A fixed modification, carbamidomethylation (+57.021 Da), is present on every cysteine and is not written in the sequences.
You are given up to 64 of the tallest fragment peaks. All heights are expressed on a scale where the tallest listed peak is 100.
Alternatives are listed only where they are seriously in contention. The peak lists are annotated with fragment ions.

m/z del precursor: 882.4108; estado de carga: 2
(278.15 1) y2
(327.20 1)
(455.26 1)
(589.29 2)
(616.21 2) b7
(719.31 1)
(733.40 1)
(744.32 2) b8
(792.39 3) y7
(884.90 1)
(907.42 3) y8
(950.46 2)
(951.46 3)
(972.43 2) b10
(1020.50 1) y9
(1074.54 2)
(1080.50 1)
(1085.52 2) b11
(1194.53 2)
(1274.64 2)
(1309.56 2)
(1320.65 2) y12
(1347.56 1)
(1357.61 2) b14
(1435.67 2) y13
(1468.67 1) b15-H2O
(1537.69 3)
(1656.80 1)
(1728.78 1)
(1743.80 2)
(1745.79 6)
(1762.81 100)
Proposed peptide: GAAEDGDKLDIGNTEMK (0.90)
Modifications: none; Calculated monoisotopic mass: 1762.8043 Da; Matched intensity: 14%; From protein: B-cell receptor-associated protein 31 (Bcap31, Q61335); Residues: 160-176; Precursor neutral mass: 1762.807 Da; Residues whose order the peaks leave open: G1-E4, G6-D7, G12-T14, M16-K17

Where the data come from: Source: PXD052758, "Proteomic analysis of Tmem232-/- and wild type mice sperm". Organism of origin: Mus musculus. Sample conditions: material: sperm from caudal epididymis; time: 8 weeks old; multiplexed genotypes: Tmem232 knockout and wild type. The proteins were cleaved with trypsin. The instrument was timsTOF Pro. Fragment m/z values are singly charged equivalents where a charge could be assigned, and as recorded otherwise.